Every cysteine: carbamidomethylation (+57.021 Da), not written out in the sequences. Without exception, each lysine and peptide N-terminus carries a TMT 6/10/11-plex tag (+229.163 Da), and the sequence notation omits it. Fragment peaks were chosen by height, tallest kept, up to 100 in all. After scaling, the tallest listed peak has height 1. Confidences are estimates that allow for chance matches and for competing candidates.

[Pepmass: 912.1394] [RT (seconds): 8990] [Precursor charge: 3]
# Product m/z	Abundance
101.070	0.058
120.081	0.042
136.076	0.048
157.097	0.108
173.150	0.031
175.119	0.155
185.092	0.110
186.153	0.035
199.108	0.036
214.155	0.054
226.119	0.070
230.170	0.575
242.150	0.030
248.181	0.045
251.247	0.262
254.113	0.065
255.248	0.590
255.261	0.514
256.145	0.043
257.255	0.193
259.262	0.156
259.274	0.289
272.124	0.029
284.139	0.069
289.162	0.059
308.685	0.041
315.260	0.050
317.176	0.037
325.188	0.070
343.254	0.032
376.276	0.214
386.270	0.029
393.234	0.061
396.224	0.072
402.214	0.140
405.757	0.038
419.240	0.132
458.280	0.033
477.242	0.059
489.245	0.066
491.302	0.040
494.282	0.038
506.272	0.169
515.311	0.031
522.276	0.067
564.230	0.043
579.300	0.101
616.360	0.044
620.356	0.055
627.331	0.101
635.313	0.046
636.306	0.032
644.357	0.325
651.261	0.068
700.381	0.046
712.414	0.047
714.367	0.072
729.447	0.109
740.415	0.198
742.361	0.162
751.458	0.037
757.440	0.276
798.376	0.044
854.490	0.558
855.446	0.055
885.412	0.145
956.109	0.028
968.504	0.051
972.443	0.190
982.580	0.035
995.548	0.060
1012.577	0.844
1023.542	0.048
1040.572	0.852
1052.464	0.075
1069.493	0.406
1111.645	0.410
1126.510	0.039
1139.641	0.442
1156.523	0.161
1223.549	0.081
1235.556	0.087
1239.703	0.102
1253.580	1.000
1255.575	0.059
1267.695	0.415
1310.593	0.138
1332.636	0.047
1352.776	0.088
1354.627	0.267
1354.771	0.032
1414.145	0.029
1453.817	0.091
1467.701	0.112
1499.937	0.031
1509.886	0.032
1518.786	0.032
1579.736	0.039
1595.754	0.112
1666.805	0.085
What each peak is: 175.119 y1, 419.240 y3, 506.272 y4, 635.313 y5, 798.376 y6, 885.412 y7, 972.443 y8, 1069.493 y9, 1156.523 y10, 1253.580 y11, 1354.627 y12, 1467.701 y13, 1595.754 y14, 386.270 b1, 515.311 b2, 644.357 b3, 757.440 b4, 854.490 b5, 1040.572 b6, 1139.641 b7, 1267.695 b8, 402.214 y3-NH3, 489.245 y4-NH3, 1052.464 y9-NH3, 1235.556 y11-H2O, 627.331 b3-NH3, 740.415 b4-NH3, 1023.542 b6-NH3, 616.360 a3, 729.447 a4, 1012.577 a6, 1111.645 a7, 1239.703 a8, 157.097 int PS-CO, 185.092 int PS, 199.108 int TP, 214.155 int QI-CO, 242.150 int QI, 254.113 int SPS-H2O, 256.145 int PW-CO, 272.124 int SPS, 284.139 int PW, 564.230 int PSSYE, 651.261 int PSSYES, 101.070 imm(Q), 120.081 imm(F), 136.076 imm(Y), 230.170 whole tag
Peptide matches:
  REELPWVQITPSPSSYESPFR - 99%
Modified residues: only the fixed ones; Formula: C122[13C]4H189N30[15N]O37; Theoretical neutral mass: 2733.3965 Da; Share of listed intensity explained: 67%; Bond coverage: 19 of 20; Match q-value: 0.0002

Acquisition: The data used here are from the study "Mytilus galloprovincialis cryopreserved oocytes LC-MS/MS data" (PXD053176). The sample under study is from Mytilus galloprovincialis. Recorded for this sample: material: oocytes; multiplexed conditions: seawater control, DMSO 1.5 M, ethylene glycol 1.5 M, each cryoprotectant with flash freezing or monitored slow freezing; fraction: 5. Enzyme: trypsin. MS instrument: LTQ Orbitrap Elite.